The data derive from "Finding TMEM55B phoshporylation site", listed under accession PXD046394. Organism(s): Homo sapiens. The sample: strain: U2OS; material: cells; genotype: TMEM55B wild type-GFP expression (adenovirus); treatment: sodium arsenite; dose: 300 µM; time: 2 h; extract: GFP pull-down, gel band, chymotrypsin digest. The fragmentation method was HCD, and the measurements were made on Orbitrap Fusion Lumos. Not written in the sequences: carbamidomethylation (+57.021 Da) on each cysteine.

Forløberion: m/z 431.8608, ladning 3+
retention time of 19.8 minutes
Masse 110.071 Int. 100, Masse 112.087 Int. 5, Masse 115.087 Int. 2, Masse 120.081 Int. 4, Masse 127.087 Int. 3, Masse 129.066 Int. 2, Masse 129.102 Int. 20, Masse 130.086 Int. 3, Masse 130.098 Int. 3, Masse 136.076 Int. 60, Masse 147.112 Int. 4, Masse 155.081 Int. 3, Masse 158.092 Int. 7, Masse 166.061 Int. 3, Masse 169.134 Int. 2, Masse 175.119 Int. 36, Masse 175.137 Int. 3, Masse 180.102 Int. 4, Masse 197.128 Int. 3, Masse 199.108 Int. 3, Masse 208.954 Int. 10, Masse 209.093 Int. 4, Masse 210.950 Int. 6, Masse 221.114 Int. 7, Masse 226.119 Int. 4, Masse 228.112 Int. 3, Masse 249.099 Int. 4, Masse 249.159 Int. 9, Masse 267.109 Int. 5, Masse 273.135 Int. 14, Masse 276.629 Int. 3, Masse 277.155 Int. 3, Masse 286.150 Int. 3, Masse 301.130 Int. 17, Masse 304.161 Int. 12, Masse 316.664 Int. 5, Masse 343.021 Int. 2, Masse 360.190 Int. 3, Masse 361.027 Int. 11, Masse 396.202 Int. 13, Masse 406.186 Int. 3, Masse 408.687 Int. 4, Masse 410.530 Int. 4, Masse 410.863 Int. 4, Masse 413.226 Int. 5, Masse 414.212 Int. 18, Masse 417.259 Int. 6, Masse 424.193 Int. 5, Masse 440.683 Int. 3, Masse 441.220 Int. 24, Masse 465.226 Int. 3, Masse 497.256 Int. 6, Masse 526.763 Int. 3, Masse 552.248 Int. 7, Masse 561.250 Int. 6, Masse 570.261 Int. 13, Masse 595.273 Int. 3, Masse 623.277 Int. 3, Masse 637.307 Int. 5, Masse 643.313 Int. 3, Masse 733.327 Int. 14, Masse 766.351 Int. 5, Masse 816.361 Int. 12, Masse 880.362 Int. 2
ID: HYLM(+15.99)YEHER, 99%
PTMs: oxidation on M4; Calculated monoisotopic mass: 1292.5608 Da; Cleavages seen: 7 of 8; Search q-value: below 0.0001; From protein: 1-phosphatidylinositol 3-phosphate 5-kinase (PIKFYVE, Q9Y2I7); Species: Homo sapiens; Neutral mass: 1292.561 Da
Assigned peaks:
Masse 110.071 Int. 100 [Imm-H], Masse 112.087 Int. 5 [Imm-R-NH3], Masse 115.087 Int. 2 [?], Masse 120.081 Int. 4 [?], Masse 127.087 Int. 3 [?], Masse 129.066 Int. 2 [?], Masse 129.102 Int. 20 [?], Masse 130.086 Int. 3 [?], Masse 130.098 Int. 3 [?], Masse 136.076 Int. 60 [Imm-Y], Masse 147.112 Int. 4 [?], Masse 155.081 Int. 3 [?], Masse 158.092 Int. 7 [y1-NH3], Masse 166.061 Int. 3 [?], Masse 169.134 Int. 2 [?], Masse 175.119 Int. 36 [y1], Masse 175.137 Int. 3 [?], Masse 180.102 Int. 4 [?], Masse 197.128 Int. 3 [?], Masse 199.108 Int. 3 [?], Masse 208.954 Int. 10 [?], Masse 209.093 Int. 4 [?], Masse 210.950 Int. 6 [?], Masse 221.114 Int. 7 [y3^2+], Masse 226.119 Int. 4 [?], Masse 228.112 Int. 3 [?], Masse 249.099 Int. 4 [internal-EH-H2O], Masse 249.159 Int. 9 [internal-YL-CO], Masse 267.109 Int. 5 [internal-EH], Masse 273.135 Int. 14 [a2], Masse 276.629 Int. 3 [y4-H2O^2+], Masse 277.155 Int. 3 [internal-YL], Masse 286.150 Int. 3 [y2-H2O], Masse 301.130 Int. 17 [b2], Masse 304.161 Int. 12 [y2], Masse 316.664 Int. 5 [?], Masse 343.021 Int. 2 [?], Masse 360.190 Int. 3 [?], Masse 361.027 Int. 11 [?], Masse 396.202 Int. 13 [b3-H2O], Masse 406.186 Int. 3 [?], Masse 408.687 Int. 4 [y6-CH4SO^2+], Masse 410.530 Int. 4 [prec-CH4SO^3+], Masse 410.863 Int. 4 [prec-CH4SO^3+ M+1], Masse 413.226 Int. 5 [?], Masse 414.212 Int. 18 [b3], Masse 417.259 Int. 6 [?], Masse 424.193 Int. 5 [y3-NH3], Masse 440.683 Int. 3 [y6^2+], Masse 441.220 Int. 24 [y3], Masse 465.226 Int. 3 [?], Masse 497.256 Int. 6 [?], Masse 526.763 Int. 3 [?], Masse 552.248 Int. 7 [y4-H2O], Masse 561.250 Int. 6 [b4], Masse 570.261 Int. 13 [y4], Masse 595.273 Int. 3 [?], Masse 623.277 Int. 3 [?], Masse 637.307 Int. 5 [?], Masse 643.313 Int. 3 [?], Masse 733.327 Int. 14 [y5], Masse 766.351 Int. 5 [?], Masse 816.361 Int. 12 [y6-CH4SO], Masse 880.362 Int. 2 [y6]